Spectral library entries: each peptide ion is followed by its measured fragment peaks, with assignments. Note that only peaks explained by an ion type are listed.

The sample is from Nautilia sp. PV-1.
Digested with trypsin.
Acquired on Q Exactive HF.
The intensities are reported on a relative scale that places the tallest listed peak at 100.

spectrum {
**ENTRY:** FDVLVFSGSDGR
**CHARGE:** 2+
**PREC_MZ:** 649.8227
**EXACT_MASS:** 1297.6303
#m/z (Th) | INTENSITY | assignment
120.081 | 38.21 | imm F
175.119 | 9.45 | y1
185.165 | 5.55 | int(VL-CO)
213.159 | 19.90 | int(VL)
232.140 | 36.08 | y2
235.108 | 8.84 | a2
263.103 | 40.80 | b2
362.171 | 51.03 | b3
475.257 | 28.86 | b4
491.220 | 18.10 | y5
578.252 | 29.22 | y6
725.321 | 100.00 | y7
824.385 | 63.04 | y8
937.468 | 33.76 | y9
}
P(correct): 0.99

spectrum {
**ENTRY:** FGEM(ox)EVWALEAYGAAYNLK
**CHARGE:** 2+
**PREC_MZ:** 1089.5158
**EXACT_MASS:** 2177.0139
#m/z (Th) | INTENSITY | assignment
277.085 | 27.29 | int(EM(ox))
334.105 | 22.91 | int(GEM(ox))
374.239 | 29.54 | y3
376.153 | 20.43 | int(M(ox)EV)
537.301 | 51.46 | y4
608.339 | 27.27 | y5
610.216 | 52.73 | b5
645.288 | 26.05 | b6-CH4SO
709.284 | 23.16 | b6
736.396 | 54.15 | y7
899.461 | 16.24 | y8
970.502 | 25.85 | y9
1099.538 | 65.58 | y10
1212.621 | 77.15 | y11
1283.656 | 83.59 | y12
1469.734 | 100.00 | y13
}
P(correct): 0.99

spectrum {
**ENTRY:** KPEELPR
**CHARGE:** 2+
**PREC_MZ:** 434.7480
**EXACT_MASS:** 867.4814
#m/z (Th) | INTENSITY | assignment
102.055 | 3.17 | imm E
158.092 | 2.62 | y1-NH3
175.119 | 17.42 | y1
199.108 | 3.00 | int(PE-CO)
227.103 | 4.76 | int(PE)
255.145 | 10.96 | y2-NH3
272.172 | 5.38 | y2
370.701 | 25.02 | y6++
385.255 | 12.43 | y3
425.740 | 8.37 | prec-H2O++
426.234 | 13.34 | prec-NH3++
514.297 | 21.95 | y4
643.339 | 31.91 | y5
740.393 | 100.00 | y6
}
P(correct): 0.99